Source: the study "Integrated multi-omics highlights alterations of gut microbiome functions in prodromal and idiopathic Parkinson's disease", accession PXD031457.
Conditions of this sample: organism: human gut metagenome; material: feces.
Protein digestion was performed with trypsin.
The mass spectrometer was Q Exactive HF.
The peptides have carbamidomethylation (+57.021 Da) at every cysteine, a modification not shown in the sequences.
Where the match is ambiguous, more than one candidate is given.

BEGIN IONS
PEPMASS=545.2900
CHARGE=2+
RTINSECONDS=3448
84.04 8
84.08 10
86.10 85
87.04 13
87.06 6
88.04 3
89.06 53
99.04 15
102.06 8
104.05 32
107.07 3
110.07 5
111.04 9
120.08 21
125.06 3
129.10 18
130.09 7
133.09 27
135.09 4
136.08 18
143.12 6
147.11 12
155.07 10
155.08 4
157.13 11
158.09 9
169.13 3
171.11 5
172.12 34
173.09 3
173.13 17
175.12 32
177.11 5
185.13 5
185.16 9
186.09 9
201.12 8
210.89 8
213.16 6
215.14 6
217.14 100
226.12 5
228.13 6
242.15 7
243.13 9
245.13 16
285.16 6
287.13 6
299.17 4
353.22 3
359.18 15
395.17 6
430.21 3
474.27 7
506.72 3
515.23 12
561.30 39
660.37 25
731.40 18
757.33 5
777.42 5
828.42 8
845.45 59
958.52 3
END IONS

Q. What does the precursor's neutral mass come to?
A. 1088.565 Da, from (m/z − 1.00728) × 2.

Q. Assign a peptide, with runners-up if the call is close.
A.
1. MINAVSGIER, firm, 99%

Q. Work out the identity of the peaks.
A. 175.12 [y1]; 474.27 [y4]; 561.30 [y5]; 660.37 [y6]; 731.40 [y7]; 845.45 [y8]; 958.52 [y9]; 245.13 [b2]; 359.18 [b3]; 430.21 [b4]; 158.09 [y1-NH3]; 287.13 [y2-NH3]; 828.42 [y8-NH3]; 217.14 [a2]; 143.12 [int AV-CO]; 171.11 [int AV]; 186.09 [int NA]; 215.14 [int IE-CO]; 228.13 [int IN]; 243.13 [int IE]; 285.16 [int NAV]; 299.17 [int INA]; 84.04 [imm(E-H2O)]; 86.10 [imm(L/I)]; 87.06 [imm(N)]; 102.06 [imm(E)]; 104.05 [imm(M)]

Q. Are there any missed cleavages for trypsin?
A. Missed sites: 0.

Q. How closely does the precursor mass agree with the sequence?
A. Calc. m/z 545.2897, error +0.6 ppm.

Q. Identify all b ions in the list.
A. b2, b3 and b4.